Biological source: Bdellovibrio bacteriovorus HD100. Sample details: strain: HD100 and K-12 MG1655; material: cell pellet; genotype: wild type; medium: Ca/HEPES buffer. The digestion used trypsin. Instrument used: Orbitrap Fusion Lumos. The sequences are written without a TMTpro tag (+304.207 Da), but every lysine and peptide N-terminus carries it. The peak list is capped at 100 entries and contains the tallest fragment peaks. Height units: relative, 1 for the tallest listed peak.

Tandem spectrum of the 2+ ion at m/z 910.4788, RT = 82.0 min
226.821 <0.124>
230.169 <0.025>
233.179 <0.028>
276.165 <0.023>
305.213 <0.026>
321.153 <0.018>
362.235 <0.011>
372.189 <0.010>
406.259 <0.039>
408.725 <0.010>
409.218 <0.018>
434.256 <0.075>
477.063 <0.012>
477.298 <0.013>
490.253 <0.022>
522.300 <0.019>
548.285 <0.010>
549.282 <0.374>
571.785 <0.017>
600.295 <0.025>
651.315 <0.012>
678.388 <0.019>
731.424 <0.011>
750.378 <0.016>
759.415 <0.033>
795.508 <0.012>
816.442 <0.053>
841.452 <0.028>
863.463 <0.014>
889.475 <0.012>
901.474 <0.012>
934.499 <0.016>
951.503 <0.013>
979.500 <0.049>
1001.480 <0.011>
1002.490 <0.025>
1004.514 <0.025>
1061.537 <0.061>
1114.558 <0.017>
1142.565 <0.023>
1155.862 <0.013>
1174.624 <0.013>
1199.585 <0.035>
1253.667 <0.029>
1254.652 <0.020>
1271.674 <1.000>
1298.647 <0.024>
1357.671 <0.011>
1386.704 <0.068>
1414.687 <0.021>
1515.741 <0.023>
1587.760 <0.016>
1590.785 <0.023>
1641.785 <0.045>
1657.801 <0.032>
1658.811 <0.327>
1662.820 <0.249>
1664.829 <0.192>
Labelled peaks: 305.213 -> whole tag | 321.153 -> y2-NH3 | 406.259 -> a1 | 409.218 -> y3 | 434.256 -> b1 | 522.300 -> y4 | 549.282 -> b2 | 651.315 -> int(PLGYYG) | 678.388 -> y6 | 731.424 -> a4 | 759.415 -> b4 | 816.442 -> b5 | 841.452 -> y7 | 901.474 -> p-H2O++ | 951.503 -> a6 | 979.500 -> b6 | 1004.514 -> y8 | 1061.537 -> y9 | 1142.565 -> b7 | 1174.624 -> y10 | 1199.585 -> b8 | 1254.652 -> y11-NH3 | 1271.674 -> y11 | 1298.647 -> b9 | 1386.704 -> y12
Proposed sequence: EDPLGYYGVLAYR
ID confidence: confident, 99%
Precursor error: -2.5 ppm; Matched intensity: 59%; Protein: Soluble lytic murein transglycosylase (Bd1285, Q6MNH0); Residues: 458-470; Organism: Bdellovibrio bacteriovorus; Precursor neutral mass: 1818.943 Da